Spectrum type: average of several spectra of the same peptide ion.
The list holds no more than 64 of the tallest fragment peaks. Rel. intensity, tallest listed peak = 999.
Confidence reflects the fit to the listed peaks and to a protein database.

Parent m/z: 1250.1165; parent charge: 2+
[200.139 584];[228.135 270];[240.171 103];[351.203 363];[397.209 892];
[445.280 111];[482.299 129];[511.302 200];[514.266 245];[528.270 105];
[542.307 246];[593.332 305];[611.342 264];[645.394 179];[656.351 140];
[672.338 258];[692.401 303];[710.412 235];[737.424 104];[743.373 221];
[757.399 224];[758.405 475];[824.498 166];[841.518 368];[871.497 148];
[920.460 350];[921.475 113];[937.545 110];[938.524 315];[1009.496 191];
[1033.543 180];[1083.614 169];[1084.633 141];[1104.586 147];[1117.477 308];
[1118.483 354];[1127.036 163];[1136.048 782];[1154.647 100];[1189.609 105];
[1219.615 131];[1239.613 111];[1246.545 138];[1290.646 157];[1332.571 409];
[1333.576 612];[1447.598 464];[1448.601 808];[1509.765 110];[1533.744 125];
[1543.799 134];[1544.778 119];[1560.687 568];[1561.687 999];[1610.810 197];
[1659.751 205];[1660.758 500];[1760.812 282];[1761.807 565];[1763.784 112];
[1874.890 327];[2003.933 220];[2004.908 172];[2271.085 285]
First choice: NIPGLELTVLDSQCCGIAGTYGFK (prob. 0.90)
Modified residues: none | Theoretical neutral mass: 2498.2185 Da | Matched intensity: 12% | From protein: Anaerobic glycerol-3-phosphate dehydrogenase subunit C (glpC, P0A996) | Order taken from the database: N1-I2, P3-L7, T8-V9, L10-I17, G19-T20, G22-K24
Marked peaks:
[200.139 584] a2;[228.135 270] b2;[240.171 103] unknown;[351.203 363] y3;[397.209 892] unknown;
[445.280 111] unknown;[482.299 129] unknown;[511.302 200] unknown;[514.266 245] y4;[528.270 105] unknown;
[542.307 246] unknown;[593.332 305] unknown;[611.342 264] unknown;[645.394 179] unknown;[656.351 140] unknown;
[672.338 258] y6;[692.401 303] unknown;[710.412 235] unknown;[737.424 104] b7;[743.373 221] y7;
[757.399 224] unknown;[758.405 475] unknown;[824.498 166] unknown;[841.518 368] unknown;[871.497 148] unknown;
[920.460 350] unknown;[921.475 113] unknown;[937.545 110] b9;[938.524 315] unknown;[1009.496 191] unknown;
[1033.543 180] unknown;[1083.614 169] unknown;[1084.633 141] unknown;[1104.586 147] unknown;[1117.477 308] unknown;
[1118.483 354] unknown;[1127.036 163] unknown;[1136.048 782] unknown;[1154.647 100] unknown;[1189.609 105] unknown;
[1219.615 131] unknown;[1239.613 111] unknown;[1246.545 138] unknown;[1290.646 157] unknown;[1332.571 409] unknown;
[1333.576 612] unknown;[1447.598 464] unknown;[1448.601 808] unknown;[1509.765 110] unknown;[1533.744 125] unknown;
[1543.799 134] unknown;[1544.778 119] unknown;[1560.687 568] unknown;[1561.687 999] unknown;[1610.810 197] unknown;
[1659.751 205] unknown;[1660.758 500] unknown;[1760.812 282] unknown;[1761.807 565] unknown;[1763.784 112] unknown;
[1874.890 327] unknown;[2003.933 220] unknown;[2004.908 172] unknown;[2271.085 285] unknown

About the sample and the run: Sample origin: Escherichia coli. Peptides were fragmented with HCD.